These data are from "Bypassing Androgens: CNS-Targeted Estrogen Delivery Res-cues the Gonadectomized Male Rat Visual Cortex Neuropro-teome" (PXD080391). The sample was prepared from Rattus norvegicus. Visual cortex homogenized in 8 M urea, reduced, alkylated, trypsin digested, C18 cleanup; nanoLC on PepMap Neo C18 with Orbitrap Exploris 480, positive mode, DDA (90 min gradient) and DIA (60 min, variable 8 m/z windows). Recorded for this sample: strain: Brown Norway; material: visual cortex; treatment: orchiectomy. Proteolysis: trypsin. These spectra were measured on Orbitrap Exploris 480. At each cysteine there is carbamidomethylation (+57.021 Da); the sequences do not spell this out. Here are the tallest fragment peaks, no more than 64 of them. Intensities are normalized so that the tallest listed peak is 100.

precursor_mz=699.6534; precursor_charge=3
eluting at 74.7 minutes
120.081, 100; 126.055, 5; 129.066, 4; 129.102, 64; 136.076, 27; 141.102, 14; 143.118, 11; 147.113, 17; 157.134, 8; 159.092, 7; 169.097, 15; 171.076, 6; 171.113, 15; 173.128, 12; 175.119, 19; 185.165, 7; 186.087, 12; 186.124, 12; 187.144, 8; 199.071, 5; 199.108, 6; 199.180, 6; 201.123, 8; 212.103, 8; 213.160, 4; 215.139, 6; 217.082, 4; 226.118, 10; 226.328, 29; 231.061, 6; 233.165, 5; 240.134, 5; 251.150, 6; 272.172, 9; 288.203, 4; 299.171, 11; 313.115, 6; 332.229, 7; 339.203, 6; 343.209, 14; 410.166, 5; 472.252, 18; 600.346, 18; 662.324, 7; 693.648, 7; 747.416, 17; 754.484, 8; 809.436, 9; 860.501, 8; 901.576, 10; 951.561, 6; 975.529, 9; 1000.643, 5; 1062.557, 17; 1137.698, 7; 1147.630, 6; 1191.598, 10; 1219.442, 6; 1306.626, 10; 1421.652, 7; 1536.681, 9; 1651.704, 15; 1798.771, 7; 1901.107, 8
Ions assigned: [(120.081, "immonium F"), (141.102, "AP-28 internal"), (143.118, "GL-28 internal"), (169.097, "AP internal"), (171.113, "GL internal"), (175.119, "y1"), (186.087, "b2"), (199.071, "ES-18 internal"), (217.082, "ES internal"), (231.061, "DD internal"), (272.172, "y2"), (299.171, "b3"), (343.209, "y3"), (472.252, "y4"), (600.346, "y5"), (693.648, "precursor-18^3"), (747.416, "y6"), (860.501, "y7"), (975.529, "y8"), (1062.557, "y9"), (1191.598, "y10"), (1219.442, "b11-18"), (1306.626, "y11"), (1421.652, "y12"), (1536.681, "y13"), (1651.704, "y14"), (1798.771, "y15")]
Shortlist:
1. QGLFDDDDESDLFKEAPR, 99%
Molecular formula: C90H133N23O35; Mass error: +2.3 ppm; Share of listed intensity explained: 52%; Cleavages seen: 16 of 17; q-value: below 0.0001; Order not shown by the fragments: Q1-G2